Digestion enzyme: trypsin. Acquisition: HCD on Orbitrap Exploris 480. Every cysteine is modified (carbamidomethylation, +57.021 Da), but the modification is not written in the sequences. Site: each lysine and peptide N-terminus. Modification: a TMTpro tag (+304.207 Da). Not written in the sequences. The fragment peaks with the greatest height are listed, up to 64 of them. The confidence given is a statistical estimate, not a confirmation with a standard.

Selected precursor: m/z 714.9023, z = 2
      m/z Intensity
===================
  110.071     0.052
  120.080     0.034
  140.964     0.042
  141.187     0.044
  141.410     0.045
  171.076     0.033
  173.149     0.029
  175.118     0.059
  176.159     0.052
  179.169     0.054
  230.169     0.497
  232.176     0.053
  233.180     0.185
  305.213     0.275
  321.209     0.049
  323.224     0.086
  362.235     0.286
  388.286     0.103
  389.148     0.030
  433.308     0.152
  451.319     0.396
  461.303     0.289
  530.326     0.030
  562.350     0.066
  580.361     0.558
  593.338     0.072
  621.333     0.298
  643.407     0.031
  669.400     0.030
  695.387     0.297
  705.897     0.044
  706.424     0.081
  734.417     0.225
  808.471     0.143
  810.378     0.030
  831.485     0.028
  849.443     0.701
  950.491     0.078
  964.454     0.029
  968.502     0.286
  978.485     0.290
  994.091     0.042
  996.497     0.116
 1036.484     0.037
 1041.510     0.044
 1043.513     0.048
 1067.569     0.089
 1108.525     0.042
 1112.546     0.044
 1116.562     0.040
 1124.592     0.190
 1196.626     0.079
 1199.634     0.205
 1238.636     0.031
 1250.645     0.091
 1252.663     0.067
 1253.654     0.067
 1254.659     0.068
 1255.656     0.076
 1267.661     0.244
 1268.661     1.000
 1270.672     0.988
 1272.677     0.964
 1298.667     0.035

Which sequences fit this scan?
GVCLN(+0.98)EK
Confidence: 0.99
Other candidates: n/a

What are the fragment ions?
whole tag 305.21, b1 362.24, CLN(+0.98) internal 389.15, a2 433.31, y1 451.32, b2 461.30, y2-18 562.35, y2 580.36, a3 593.34, b3 621.33, y3 695.39, p-18^2 705.90, a4 706.42, b4 734.42, y4 808.47, b5 849.44, y5-18 950.49, y5 968.50, b6 978.49, y6 1067.57

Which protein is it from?
Insulin-like growth factor-binding protein 5 (IGFBP5, P24593), residues 98 to 104.

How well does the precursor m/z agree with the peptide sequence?
Error -2.7 ppm vs. calculated m/z 714.9042.

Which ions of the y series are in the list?
y1, y2, y3, y4, y5 and y6.